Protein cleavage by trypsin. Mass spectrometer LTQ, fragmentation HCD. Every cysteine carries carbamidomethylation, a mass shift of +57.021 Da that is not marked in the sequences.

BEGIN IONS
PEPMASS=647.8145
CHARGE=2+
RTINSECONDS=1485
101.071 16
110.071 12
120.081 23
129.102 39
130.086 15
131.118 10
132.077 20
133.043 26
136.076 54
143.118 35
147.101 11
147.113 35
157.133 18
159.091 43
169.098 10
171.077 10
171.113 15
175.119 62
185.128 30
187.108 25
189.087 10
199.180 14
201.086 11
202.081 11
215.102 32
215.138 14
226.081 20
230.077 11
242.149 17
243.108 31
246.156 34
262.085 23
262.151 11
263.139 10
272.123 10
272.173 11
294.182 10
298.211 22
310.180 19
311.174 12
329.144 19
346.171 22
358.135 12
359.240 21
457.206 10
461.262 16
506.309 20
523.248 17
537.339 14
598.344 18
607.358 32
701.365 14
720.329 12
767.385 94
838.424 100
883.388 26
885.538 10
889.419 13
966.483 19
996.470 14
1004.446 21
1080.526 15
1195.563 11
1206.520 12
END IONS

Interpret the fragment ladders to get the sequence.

Precursor record: m/z 647.8145 | charge 2+ | neutral mass 1293.614 Da.

In the y series, reading runs from the C-terminus and begins at water plus a proton (19.018):
y1 175.119: +156.101 = R
y2 246.156: +71.037 = A
y3 359.240: +113.084 = L/I
y4 506.309: +147.069 = F
y5 607.358: +101.049 = T
y6 767.385: +160.027 = C(+57.02)
y7 838.424: +71.039 = A
y8 966.483: +128.059 = Q
y9 1080.526: +114.043 = N
y10 1195.563: +115.037 = D
MH+ minus the last y ion: 99.06 = V

The b-ion series, read from the N-terminus, with a start of 1.007 (one proton):
b2 215.102: +214.095 = maybe D + V; order not shown
b3 329.144: +114.042 = N
b4 457.206: +128.062 = Q

Record: peptide VDNQACTFLAR, matched; mass 1293.614 Da, calculated. These steps cannot tell L from I.

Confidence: 99%
Fragment matches: y1 (175.119); y2 (246.156); y3 (359.240); y4 (506.309); y5 (607.358); y6 (767.385); y7 (838.424); y8 (966.483); y9 (1080.526); y10 (1195.563); b2 (215.102); b3 (329.144); b4 (457.206); a2 (187.108); int(DNQ) (358.135); Q immonium (101.071); F immonium (120.081); C(cam) immonium (133.043)